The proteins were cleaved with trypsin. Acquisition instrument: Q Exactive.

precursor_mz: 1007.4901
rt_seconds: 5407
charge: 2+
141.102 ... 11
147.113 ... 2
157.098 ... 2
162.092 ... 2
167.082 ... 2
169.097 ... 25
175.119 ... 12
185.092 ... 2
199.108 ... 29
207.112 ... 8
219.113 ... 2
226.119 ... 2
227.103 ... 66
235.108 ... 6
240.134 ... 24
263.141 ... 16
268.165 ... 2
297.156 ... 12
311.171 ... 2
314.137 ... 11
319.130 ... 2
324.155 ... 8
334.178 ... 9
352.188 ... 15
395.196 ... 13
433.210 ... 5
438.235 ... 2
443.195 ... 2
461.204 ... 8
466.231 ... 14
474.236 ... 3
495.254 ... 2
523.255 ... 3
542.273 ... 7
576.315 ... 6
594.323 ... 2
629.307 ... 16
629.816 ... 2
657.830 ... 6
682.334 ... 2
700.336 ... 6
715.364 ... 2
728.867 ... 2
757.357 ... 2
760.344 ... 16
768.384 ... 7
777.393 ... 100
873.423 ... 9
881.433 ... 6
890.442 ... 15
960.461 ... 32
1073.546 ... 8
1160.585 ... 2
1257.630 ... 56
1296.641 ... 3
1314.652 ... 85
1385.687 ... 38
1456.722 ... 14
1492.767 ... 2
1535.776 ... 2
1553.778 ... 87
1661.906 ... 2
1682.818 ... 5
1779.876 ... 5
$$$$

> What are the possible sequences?
FSPEPAAGPSLSIMSFGYR - 99%

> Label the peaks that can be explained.
777.393: y15²⁺ | 1553.778: y15 | 1314.652: y12 | 227.103: int(PE) | 1257.630: y11 | 1385.687: b14 | 960.461: y8 | 199.108: int(PE-CO) | 169.097: int(PA) | 240.134: int(PAA) | 760.344: y6 | 629.307: y5 | 890.442: y17²⁺ | 466.231: int(PEPAA) | 1456.722: y14 | 395.196: int(PEPA) | 297.156: int(PAAG) | 175.119: y1 | 141.102: int(PA-CO) | 314.137: int(SPE) | 873.423: y7 | 461.204: b4 | 207.112: a2 | 324.155: int(PEP) | 1073.546: y9 | 768.384: y15-H2O²⁺ | 542.273: y4 | 657.830: y12²⁺ | 881.433: y17-H2O²⁺ | 235.108: b2 | 700.336: b7 | 1682.818: y16 | 1779.876: y17 | 433.210: a4 | 523.255: int(PEPAAG) | 1296.641: y12-H2O | 728.867: y14²⁺ | 157.098: int(SP-CO) | 1535.776: y15-H2O | 226.119: int(AGP) | 443.195: b4-H2O | 167.082: int(SP-H2O) | 1160.585: y10 | 185.092: int(SP) | 757.357: b8

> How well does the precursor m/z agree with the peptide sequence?
The theoretical m/z is 1007.4906, which gives an error of -0.5 ppm.

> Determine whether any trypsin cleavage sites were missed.
Missed sites: 0.

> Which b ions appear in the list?
b2, b4, b7, b8 and b14.

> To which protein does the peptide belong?
Nucleotide-binding protein MXAN_6564 (MXAN_6564, Q1CY37), residues 157 to 175.